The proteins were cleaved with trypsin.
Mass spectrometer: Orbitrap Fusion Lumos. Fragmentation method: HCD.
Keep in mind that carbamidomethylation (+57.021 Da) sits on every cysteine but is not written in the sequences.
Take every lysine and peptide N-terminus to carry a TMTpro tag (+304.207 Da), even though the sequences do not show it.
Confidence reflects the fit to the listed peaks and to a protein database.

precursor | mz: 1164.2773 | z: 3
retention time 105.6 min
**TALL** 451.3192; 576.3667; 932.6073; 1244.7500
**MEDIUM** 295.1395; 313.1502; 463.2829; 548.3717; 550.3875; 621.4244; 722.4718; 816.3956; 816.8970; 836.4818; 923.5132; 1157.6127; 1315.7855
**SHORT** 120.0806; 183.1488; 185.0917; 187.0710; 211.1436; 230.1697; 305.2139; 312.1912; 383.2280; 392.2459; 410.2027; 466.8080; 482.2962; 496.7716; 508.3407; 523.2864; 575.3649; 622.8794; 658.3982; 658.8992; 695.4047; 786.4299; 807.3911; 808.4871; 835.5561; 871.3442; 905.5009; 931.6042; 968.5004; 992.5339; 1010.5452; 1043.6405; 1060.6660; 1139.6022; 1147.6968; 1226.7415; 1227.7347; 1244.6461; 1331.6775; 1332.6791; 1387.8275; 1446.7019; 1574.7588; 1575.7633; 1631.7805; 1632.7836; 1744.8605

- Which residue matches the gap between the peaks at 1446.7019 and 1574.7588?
  The step is 128.0569; glutamine (Q) has residue mass 128.0586 and matches it.

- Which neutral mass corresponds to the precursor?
  3489.810 Da, from (m/z − 1.00728) × 3.

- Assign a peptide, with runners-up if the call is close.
  1) SALPYSSFSSDQGLGESSAAPSQPITAVK, 0.99

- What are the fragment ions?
  120.08  Imm-F
183.15  int LP-28
185.09  int PS
187.07  int GE
211.14  int LP
295.14  int PSQ-18
305.21  tag ion
312.19  int PIT
313.15  int PSQ
383.23  int PITA
392.25  b1
410.20  int PSQP
451.32  y1
463.28  b2
466.81  y6^2
482.30  int PITAV
523.29  int PSQPI
548.37  a3
550.39  y2
576.37  b3
621.42  y3
622.88  y9^2
658.40  y10^2
658.90  y10^2 M+1
722.47  y4
808.49  a5
835.56  y5
836.48  b5
905.50  b6-18
923.51  b6
932.61  y6
992.53  b7-18
1010.55  b7
1043.64  y7-17
1060.67  y7
1139.60  b8-18
1147.70  y8
1157.61  b8
1226.74  y9-18
1227.73  y9-17
1244.65  b9
1244.75  y9
1315.79  y10
1331.68  b10
1332.68  b10 M+1
1446.70  b11
1574.76  b12
1575.76  b12 M+1
1631.78  b13
1632.78  b13 M+1
1744.86  b14

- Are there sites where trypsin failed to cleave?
  Missed sites: 0.

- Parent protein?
  YLP motif-containing protein 1 (YLPM1, P49750), residues 707 to 735.

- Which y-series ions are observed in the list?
  y1, y2, y3, y4, y5, y6, y7, y8, y9 and y10.